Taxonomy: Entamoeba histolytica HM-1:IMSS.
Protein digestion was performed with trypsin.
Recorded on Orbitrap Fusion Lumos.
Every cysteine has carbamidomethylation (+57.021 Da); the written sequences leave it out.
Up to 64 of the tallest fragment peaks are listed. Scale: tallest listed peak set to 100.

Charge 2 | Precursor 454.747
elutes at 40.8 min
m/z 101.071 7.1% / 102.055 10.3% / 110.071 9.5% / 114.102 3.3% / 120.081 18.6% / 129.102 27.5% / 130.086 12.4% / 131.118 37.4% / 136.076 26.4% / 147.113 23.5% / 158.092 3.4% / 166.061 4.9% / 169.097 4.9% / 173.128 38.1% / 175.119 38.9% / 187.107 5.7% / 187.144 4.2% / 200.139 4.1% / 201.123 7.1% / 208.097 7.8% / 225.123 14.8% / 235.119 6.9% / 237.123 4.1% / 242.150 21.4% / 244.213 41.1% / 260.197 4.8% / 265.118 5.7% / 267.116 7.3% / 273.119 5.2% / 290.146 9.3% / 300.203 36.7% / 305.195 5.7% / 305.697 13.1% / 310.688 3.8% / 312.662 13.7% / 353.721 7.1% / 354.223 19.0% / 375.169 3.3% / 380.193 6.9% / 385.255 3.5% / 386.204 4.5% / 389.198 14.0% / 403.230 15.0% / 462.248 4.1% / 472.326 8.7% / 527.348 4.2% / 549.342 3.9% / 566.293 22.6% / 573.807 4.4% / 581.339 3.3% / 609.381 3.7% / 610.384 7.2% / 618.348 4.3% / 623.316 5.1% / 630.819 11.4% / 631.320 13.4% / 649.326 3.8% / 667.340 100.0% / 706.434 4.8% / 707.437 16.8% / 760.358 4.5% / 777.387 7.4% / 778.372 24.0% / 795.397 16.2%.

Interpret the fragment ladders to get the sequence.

Precursor record: m/z 454.747 | charge 2+ | neutral mass 907.479 Da.

Beginning at water plus a proton (19.018), read the y ions from the C-terminus:
y1 175.119: +156.101 = R
y2 290.146: +115.027 = D
y3 403.230: +113.084 = L/I
y4 566.293: +163.063 = Y
y5 667.340: +101.047 = T
y6 795.397: +128.057 = Q
Delta (MH+ - last y): 113.09 = L/I

Matched peptide: LQTYLDR. Calculated mass: 907.476 Da. The ladders do not distinguish L from I.

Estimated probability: 99%
Fragment matches:
- 667.340: y5
- 175.119: y1
- 136.076: imm Y
- 778.372: y6-NH3
- 566.293: y4
- 242.150: b2
- 795.397: y6
- 403.230: y3
- 225.123: b2-NH3
- 389.198: y6-H2O^2+
- 290.146: y2
- 777.387: y6-H2O
- 101.071: imm Q
- 273.119: y2-NH3
- 386.204: y3-NH3
- 649.326: y5-H2O
- 158.092: y1-NH3